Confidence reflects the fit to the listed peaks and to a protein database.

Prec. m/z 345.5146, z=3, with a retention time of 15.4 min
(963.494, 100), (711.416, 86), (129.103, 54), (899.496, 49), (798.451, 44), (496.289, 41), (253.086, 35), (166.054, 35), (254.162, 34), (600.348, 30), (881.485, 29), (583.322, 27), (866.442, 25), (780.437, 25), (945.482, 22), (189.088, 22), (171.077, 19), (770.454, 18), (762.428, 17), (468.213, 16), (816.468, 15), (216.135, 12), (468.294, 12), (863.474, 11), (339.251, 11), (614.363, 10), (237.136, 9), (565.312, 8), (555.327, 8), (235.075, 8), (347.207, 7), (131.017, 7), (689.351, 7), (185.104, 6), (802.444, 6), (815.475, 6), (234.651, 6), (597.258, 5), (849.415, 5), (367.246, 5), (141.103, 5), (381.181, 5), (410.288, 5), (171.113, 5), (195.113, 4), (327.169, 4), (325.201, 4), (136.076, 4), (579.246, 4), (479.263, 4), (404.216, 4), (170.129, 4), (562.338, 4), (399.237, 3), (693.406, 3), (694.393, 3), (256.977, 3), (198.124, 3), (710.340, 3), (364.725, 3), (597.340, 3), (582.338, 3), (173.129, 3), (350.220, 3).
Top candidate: APRIESKSM(ox) - 0.85; or PRIESKSMS - 0.15
The evidence is split between these peptides.
PTMs: oxidation on M9; Mass error: -0.6 ppm; Protein's organism: Homo sapiens; Measured neutral mass: 1033.522 Da; Order not shown by the fragments: none
Peak assignments, assuming the first: y1 = 166.054, y2 = 253.086, y3 = 381.181, y4 = 468.213, y5 = 597.258, y6 = 710.340, y7 = 866.442, y8 = 963.494, b3 = 325.201, y2-CH4SO = 189.088, y2-H2O = 235.075, y4-CH4SO = 404.216, y5-H2O = 579.246, y7-CH4SO = 802.444, y7-NH3 = 849.415, y8-CH4SO = 899.496, y8-H2O = 945.482, a2 = 141.103, int(PRI) = 367.246, int(RIE) = 399.237, int(PRIE) = 496.289, int(PRIES) = 583.322, int(PRIESK) = 711.416

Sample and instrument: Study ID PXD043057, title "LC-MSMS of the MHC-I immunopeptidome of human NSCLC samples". The sample derives from Homo sapiens. Conditions of this sample: material: lung tumor tissue; clinical group: non-small cell lung carcinoma; extract: MHC class I immunoprecipitation (W6/32), eluted peptides. Measurement was carried out with no protease digestion. Acquisition was done on orbitrap.